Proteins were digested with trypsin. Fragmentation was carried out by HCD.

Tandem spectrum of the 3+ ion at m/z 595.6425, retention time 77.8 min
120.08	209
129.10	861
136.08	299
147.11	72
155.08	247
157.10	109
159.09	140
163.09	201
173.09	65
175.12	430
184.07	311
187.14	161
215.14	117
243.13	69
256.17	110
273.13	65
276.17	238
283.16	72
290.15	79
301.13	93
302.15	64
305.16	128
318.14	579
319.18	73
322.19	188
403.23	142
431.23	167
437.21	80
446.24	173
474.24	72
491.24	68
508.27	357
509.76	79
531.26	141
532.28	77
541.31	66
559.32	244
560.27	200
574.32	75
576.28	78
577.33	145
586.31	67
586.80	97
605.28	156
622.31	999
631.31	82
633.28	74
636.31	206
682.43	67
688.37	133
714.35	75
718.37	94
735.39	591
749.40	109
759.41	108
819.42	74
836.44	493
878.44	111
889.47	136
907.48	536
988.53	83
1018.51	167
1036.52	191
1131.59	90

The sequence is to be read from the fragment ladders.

A neutral mass of 1783.906 Da follows from the precursor at m/z 595.6425 with charge 3+.

y series, reading in from the C-terminus, initial value water plus a proton (19.018):
y1 175.12: +156.10 = R
y2 322.19: +147.07 = F
y3 508.27: +186.08 = W
y4 622.31: +114.04 = N
y5 735.39: +113.08 = L/I
y6 836.44: +101.05 = T
y7 907.48: +71.04 = A
y8 1036.52: +129.04 = E
Going from the last y ion to the whole peptide (MH+): 748.39 = a gap that this step does not resolve

b ladder from the N-terminus, baseline proton = 1.007:
b? 319.18: +318.17 = a gap that this step does not resolve
b? 636.31: +317.13 = a gap that may be M + W (this step gives no order)
b? 749.40: +113.09 = L/I
b? 878.44: +129.04 = E

Reading, N- to C-terminus: [318.17 Da][317.13 Da]LEATLNWFR (unresolved stretches are given as masses). L = Leu or Ile.

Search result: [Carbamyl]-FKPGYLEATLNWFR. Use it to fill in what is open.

- [Carbamyl]-FK: calculated 318.169, observed 318.17
- PGY: calculated 317.138, observed 317.13
The whole peptide comes to 1783.905 Da, against 1783.906 measured.

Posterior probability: 99%
Fragment ions:
- y1, 175.12
- y2, 322.19
- y3, 508.27
- y4, 622.31
- y5, 735.39
- y6, 836.44
- y7, 907.48
- y8, 1036.52
- b2, 319.18
- b5, 636.31
- b6, 749.40
- b7, 878.44
- y2-17, 305.16
- y3-17, 491.24
- y4-17, 605.28
- y5-17, 718.37
- y6-17, 819.42
- y7-18, 889.47
- y8-18, 1018.51
- y8-18(2+), 509.76
- y9-18, 1131.59
- b2-17, 302.15
- a1, 163.09
- internal PG, 155.08
- internal AT, 173.09
- internal TL-28, 187.14
- internal TL, 215.14
- internal LE, 243.13
- internal NW-28, 273.13
- internal NW, 301.13
- internal PGY, 318.14
- internal PGYL, 431.23
- internal KPGY, 446.24
- internal PGYLE, 560.27
- internal PGYLEA, 631.31
- imm(F), 120.08
- imm(Y), 136.08
- imm(W), 159.09